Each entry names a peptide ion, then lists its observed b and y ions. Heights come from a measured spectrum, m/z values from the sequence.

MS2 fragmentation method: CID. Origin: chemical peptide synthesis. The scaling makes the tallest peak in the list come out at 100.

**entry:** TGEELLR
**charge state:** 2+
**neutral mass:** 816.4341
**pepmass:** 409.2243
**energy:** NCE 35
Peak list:
530.330 | 100 (y4)
659.372 | 79 (y5)
288.203 | 69 (y2)
401.287 | 40 (y3)
159.076 | 38 (b2)
716.394 | 28 (y6)
175.119 | 26 (y1)
643.330 | 11 (b6)
330.190 | 9 (y5^2)
417.162 | 8 (b4)
358.701 | 3 (y6^2)

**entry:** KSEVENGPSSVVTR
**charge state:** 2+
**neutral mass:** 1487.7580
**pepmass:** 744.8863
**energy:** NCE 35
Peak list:
802.442 | 100 (y8)
916.485 | 93 (y9)
1045.527 | 69 (y10)
1144.596 | 39 (y11)
1360.670 | 36 (y13)
561.336 | 24 (y5)
573.288 | 20 (b5)
1273.638 | 19 (y12)
375.235 | 13 (y3)
637.323 | 12 (y12^2)
687.331 | 12 (b6)
474.303 | 9 (y4)
276.167 | 8 (y2)
444.245 | 8 (b4)
1213.606 | 8 (b12)
345.177 | 7 (b3)
648.367 | 7 (y6)
1114.537 | 7 (b11)
572.801 | 5 (y11^2)
680.839 | 5 (y13^2)
1314.654 | 5 (b13)
458.746 | 4 (y9^2)
928.437 | 4 (b9)
216.134 | 3 (b2)
1015.469 | 3 (b10)
373.214 | 1 (y7^2)
557.772 | 1 (b11^2)

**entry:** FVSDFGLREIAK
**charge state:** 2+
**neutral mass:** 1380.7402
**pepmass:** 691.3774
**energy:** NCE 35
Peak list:
568.309 | 100 (y10^2)
933.552 | 86 (y8)
1135.611 | 73 (y10)
1235.642 | 62 (b11)
1164.605 | 61 (b10)
467.279 | 52 (y8^2)
786.483 | 40 (y7)
616.378 | 32 (y5)
1051.521 | 32 (b9)
618.325 | 27 (b11^2)
247.144 | 19 (b2)
449.203 | 18 (b4)
922.478 | 14 (b8)
331.234 | 12 (y3)
526.264 | 12 (b9^2)
1048.579 | 12 (y9)
218.150 | 11 (y2)
1234.679 | 10 (y11)
524.793 | 9 (y9^2)
596.271 | 8 (b5)
653.293 | 8 (b6)
729.462 | 8 (y6)
460.277 | 6 (y4)
334.176 | 4 (b3)
393.745 | 3 (y7^2)
766.377 | 3 (b7)
461.743 | 2 (b8^2)
582.806 | 1 (b10^2)

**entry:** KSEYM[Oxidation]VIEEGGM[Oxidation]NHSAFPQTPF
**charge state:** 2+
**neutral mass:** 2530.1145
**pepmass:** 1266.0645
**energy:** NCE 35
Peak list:
1134.999 | 100 (b20^2)
1942.831 | 100 (b17)
1202.017 | 91 (y21^2)
1125.513 | 83 (b9)
589.298 | 61 (y5)
1183.525 | 57 (b21^2)
1093.980 | 52 (y19^2)
1084.475 | 48 (b19^2)
1406.616 | 35 (y13)
1664.701 | 35 (y15)
996.471 | 30 (b8)
693.799 | 26 (b12^2)
736.366 | 26 (y6)
971.919 | 26 (b17^2)
1777.785 | 26 (y16)
867.428 | 22 (b7)
1535.658 | 22 (y14)
1795.763 | 22 (b16)
754.344 | 17 (b6)
1145.537 | 17 (y10)
1182.535 | 17 (b10)
1031.495 | 13 (y9)
1637.693 | 13 (b14)
807.404 | 9 (y7)
938.930 | 9 (y17^2)
1020.445 | 9 (b18^2)
1239.556 | 9 (b11)
1386.592 | 9 (b12)
1500.635 | 9 (b13)
1724.725 | 9 (b15)
1876.853 | 9 (y17)
655.276 | 4 (b5)
889.396 | 4 (y16^2)
894.436 | 4 (y8)
898.385 | 4 (b16^2)
1012.448 | 4 (y18^2)
1349.594 | 4 (y12)

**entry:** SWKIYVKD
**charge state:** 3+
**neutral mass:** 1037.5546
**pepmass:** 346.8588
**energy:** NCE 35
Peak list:
476.269 | 100 (y7^2)
383.229 | 71 (y6^2)
524.271 | 21 (y4)
361.208 | 18 (y3)
262.140 | 16 (y2)
274.119 | 16 (b2)
637.356 | 7 (y5)
515.298 | 6 (b4)
402.214 | 4 (b3)
319.181 | 3 (y5^2)
134.045 | 2 (y1)
201.610 | 2 (b3^2)
258.152 | 2 (b4^2)
453.266 | 2 (b7^2)
339.684 | 1 (b5^2)
678.361 | 1 (b5)

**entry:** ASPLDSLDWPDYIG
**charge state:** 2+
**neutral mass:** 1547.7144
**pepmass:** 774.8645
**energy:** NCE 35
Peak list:
564.266 | 100 (y5)
985.463 | 91 (b9)
750.346 | 38 (y6)
799.383 | 35 (b8)
1360.606 | 26 (b12)
684.356 | 18 (b7)
865.373 | 16 (y7)
571.272 | 14 (b6)
1065.489 | 8 (y9)
978.457 | 7 (y8)
484.240 | 5 (b5)
352.187 | 4 (y3)
1180.516 | 4 (y10)
369.213 | 3 (b4)
1197.542 | 3 (b11)
467.214 | 2 (y4)
1082.515 | 2 (b10)

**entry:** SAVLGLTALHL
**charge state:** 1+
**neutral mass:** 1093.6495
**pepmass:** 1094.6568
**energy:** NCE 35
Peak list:
963.562 | 100 (b10)
713.419 | 30 (b8)
826.503 | 30 (b9)
837.519 | 13 (y8)
554.330 | 11 (y5)
724.435 | 9 (y7)
453.282 | 7 (y4)
667.414 | 5 (y6)
936.588 | 5 (y9)
382.245 | 3 (y3)
541.334 | 3 (b6)
428.250 | 2 (b5)
642.382 | 2 (b7)

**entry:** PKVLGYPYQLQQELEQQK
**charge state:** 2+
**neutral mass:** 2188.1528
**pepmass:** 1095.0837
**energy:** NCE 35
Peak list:
1531.775 | 100 (y12)
658.392 | 67 (b6)
1046.567 | 25 (b9)
1143.600 | 20 (y9)
1030.516 | 14 (y8)
766.391 | 13 (y12^2)
1751.860 | 13 (y14)
1159.651 | 12 (b10)
645.357 | 10 (y5)
902.458 | 10 (y7)
982.510 | 10 (y16^2)
1287.710 | 10 (b11)
532.273 | 9 (y4)
774.399 | 9 (y6)
918.508 | 8 (b8)
1271.659 | 8 (y10)
958.002 | 7 (b16^2)
1415.768 | 7 (b12)
1434.722 | 7 (y11)
438.307 | 6 (b4)
495.329 | 6 (b5)
876.434 | 6 (y14^2)
1544.811 | 6 (b13)
1657.895 | 6 (b14)
755.445 | 5 (b7)
932.976 | 5 (y15^2)
1694.838 | 5 (y13)
1786.937 | 5 (b15)
1864.944 | 5 (y15)
847.923 | 4 (y13^2)
403.230 | 3 (y3)
572.304 | 3 (y9^2)
636.333 | 3 (y10^2)
325.223 | 2 (b3)
893.972 | 2 (b15^2)
1964.012 | 1 (y16)

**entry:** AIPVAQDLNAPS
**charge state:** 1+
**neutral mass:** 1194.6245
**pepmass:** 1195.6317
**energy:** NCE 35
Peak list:
993.536 | 100 (b10)
1011.511 | 22 (y10)
1090.589 | 10 (b11)
922.499 | 8 (b9)
808.456 | 5 (b8)
580.345 | 2 (b6)
695.372 | 2 (b7)
815.389 | 2 (y8)
744.352 | 1 (y7)

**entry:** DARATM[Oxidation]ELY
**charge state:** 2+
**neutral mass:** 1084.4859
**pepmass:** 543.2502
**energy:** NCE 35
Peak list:
452.713 | 100 (b8^2)
904.419 | 57 (b8)
791.335 | 18 (b7)
182.081 | 17 (y1)
396.171 | 8 (b7^2)
515.257 | 6 (b5)
662.293 | 6 (b6)
295.165 | 3 (y2)
343.172 | 2 (b3)
424.208 | 2 (y3)
743.328 | 2 (y6)

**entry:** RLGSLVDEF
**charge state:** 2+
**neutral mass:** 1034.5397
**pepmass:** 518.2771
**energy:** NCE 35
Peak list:
870.468 | 100 (b8)
626.398 | 75 (b6)
509.224 | 55 (y4)
435.738 | 50 (b8^2)
410.156 | 32 (y3)
741.425 | 30 (b7)
166.086 | 27 (y1)
527.330 | 17 (b5)
295.129 | 6 (y2)
371.216 | 4 (b7^2)
414.246 | 4 (b4)
270.192 | 3 (b2)
766.362 | 3 (y7)
327.214 | 2 (b3)
622.308 | 2 (y5)
313.703 | 1 (b6^2)

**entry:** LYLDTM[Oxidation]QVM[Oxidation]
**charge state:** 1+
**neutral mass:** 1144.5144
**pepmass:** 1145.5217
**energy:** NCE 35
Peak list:
980.476 | 100 (b8)
869.374 | 33 (y7)
881.407 | 33 (b7)
756.290 | 14 (y6)
753.349 | 13 (b6)
540.216 | 11 (y4)
641.263 | 10 (y5)
393.180 | 3 (y3)
606.313 | 3 (b5)
505.266 | 2 (b4)
1032.438 | 2 (y8)

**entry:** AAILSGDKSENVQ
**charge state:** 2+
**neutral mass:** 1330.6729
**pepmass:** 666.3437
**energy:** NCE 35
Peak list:
1185.611 | 100 (b12)
963.438 | 47 (y9)
876.406 | 37 (y8)
593.309 | 36 (b12^2)
1086.543 | 28 (b11)
543.775 | 27 (b11^2)
972.500 | 18 (b10)
595.307 | 17 (y11^2)
256.166 | 13 (b3)
456.282 | 13 (b5)
369.250 | 12 (b4)
1076.522 | 12 (y10)
756.425 | 11 (b8)
538.765 | 10 (y10^2)
576.262 | 10 (y5)
246.145 | 8 (y2)
438.707 | 8 (y8^2)
819.384 | 8 (y7)
628.330 | 7 (b7)
513.303 | 6 (b6)
704.357 | 6 (y6)
843.457 | 6 (b9)
360.188 | 5 (y3)
630.825 | 5 (y12^2)
486.753 | 4 (b10^2)
489.230 | 3 (y4)
482.223 | 2 (y9^2)